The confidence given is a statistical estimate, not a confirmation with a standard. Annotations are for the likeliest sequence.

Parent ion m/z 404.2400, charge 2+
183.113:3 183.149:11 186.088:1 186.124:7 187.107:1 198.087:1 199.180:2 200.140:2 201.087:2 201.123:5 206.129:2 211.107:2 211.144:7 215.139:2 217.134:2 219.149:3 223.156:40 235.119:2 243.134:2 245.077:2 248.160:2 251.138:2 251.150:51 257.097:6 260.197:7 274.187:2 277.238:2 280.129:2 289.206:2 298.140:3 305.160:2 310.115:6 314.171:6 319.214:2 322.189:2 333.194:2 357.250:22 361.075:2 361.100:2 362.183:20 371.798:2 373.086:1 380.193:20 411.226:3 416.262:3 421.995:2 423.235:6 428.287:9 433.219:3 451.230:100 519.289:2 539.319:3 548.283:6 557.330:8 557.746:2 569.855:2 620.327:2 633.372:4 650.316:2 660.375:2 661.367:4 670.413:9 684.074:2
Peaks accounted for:
y2 +IK: 260.197
y3 +P: 357.250
y4 +A: 428.287
y5 +E: 557.330
y6 +L: 670.413
b2 +HL: 251.150
b3 +E: 380.193
b4 +A: 451.230
b5 +P: 548.283
b6 +I: 661.367
y5-H2O: 539.319
b3-H2O: 362.183
b4-H2O: 433.219
a2: 223.156
a4: 423.235
a6: 633.372
int. PI-CO: 183.149
int. EA: 201.087
int. PI: 211.144
int. LE-CO: 215.139
int. LE: 243.134
int. EAP-H2O: 280.129
int. EAP: 298.140
int. LEA: 314.171
int. LEAP: 411.226
Leading candidate: HLEAPIK - confident
Modified residues: none | Chemical formula: C37H62N10O10 | Error: +0.5 ppm | Bond coverage: 6 of 6 | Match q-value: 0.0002 | Protein match: Large ribosomal subunit protein bL9 (rplI, Q8KAM4) | Measured neutral mass: 806.465 Da | Peptide ends: one end was not made by the enzyme

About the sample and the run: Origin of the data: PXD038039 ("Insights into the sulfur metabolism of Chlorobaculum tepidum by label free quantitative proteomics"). This sample is of Chlorobaculum tepidum TLS origin. Sample conditions: material: whole cell lysate; time: 40 hours post incubation. Proteolysis: trypsin. Ions fragmented via HCD.